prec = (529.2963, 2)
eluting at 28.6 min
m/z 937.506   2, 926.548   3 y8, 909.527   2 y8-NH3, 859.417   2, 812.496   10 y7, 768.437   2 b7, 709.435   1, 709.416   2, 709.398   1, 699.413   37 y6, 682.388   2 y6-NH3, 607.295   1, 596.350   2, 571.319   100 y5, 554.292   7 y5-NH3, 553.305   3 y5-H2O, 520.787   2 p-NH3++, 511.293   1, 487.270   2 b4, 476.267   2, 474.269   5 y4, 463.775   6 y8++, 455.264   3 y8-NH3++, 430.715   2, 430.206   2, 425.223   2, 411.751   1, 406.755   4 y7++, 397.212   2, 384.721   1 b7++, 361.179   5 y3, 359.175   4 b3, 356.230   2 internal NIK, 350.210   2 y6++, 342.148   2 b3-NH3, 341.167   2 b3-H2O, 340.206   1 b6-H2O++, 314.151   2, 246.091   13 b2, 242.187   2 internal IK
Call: MNIKPLADR
Estimated probability: 0.99
Runners-up: none
Modifications: none | Monoisotopic mass: 1056.5750 Da | Error: +2.9 ppm | Share of listed intensity explained: 90% | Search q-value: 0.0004 | From protein: Co-chaperonin GroES (groS, A0A076J271) | Taxon: Phocaeicola dorei | Precursor neutral mass: 1056.578 Da | Residues the ladder does not order: D8-R9

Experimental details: The sample under study is from Phocaeicola dorei CL02T00C15. The digesting enzyme was trypsin. The data come from timsTOF Pro.